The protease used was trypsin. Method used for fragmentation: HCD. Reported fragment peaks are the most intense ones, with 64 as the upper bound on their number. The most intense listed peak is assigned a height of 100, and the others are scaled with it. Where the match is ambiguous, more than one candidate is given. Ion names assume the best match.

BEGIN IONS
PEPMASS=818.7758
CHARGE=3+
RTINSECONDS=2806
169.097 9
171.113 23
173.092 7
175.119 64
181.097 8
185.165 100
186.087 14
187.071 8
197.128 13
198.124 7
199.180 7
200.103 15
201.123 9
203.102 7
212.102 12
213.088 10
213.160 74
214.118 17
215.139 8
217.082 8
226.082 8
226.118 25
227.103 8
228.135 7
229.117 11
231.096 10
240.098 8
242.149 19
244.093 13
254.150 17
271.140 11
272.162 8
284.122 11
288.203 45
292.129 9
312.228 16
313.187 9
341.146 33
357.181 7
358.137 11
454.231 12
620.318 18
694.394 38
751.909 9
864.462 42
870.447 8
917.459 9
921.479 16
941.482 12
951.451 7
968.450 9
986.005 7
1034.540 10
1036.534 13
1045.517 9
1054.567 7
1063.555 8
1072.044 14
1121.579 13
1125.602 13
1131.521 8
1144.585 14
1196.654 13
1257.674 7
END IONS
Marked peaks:
internal-VA: 171.113
internal-AT: 173.092
y1: 175.119
a2: 185.165
internal-GQ: 186.087
internal-PQ-CO: 198.124
internal-DI-CO: 201.123
internal-TE-CO: 203.102
internal-NP: 212.102
internal-TE-H2O: 213.088
b2: 213.160
internal-EN-H2O: 226.082
internal-PQ: 226.118
internal-VQ: 228.135
internal-DI: 229.117
internal-TE: 231.096
internal-EN: 244.093
internal-VAT-H2O: 254.150
internal-VAT: 272.162
b3: 312.228
internal-ENP: 341.146
internal-PQDI: 454.231
y5: 620.318
y12^2: 694.394
y13^2: 751.909
y15^2: 864.462
y8-NH3: 917.459
y16^2: 921.479
y17^2: 986.005
y18^2: 1036.534
y9-NH3: 1045.517
y19^2: 1072.044
y20^2: 1121.579
y10-NH3: 1144.585
y11-NH3: 1257.674
Interpretation: VIVATENPQDIIVQSARPYGQR, 0.90
PTMs: none; Formula: C107H176N32O34; Mass error: +1.2 ppm; Explained intensity: 68%; Cleavages seen: 10 of 21; Order not fixed by the main ion series: V1-I2, P8-Q9, I11-R17, P18-Q21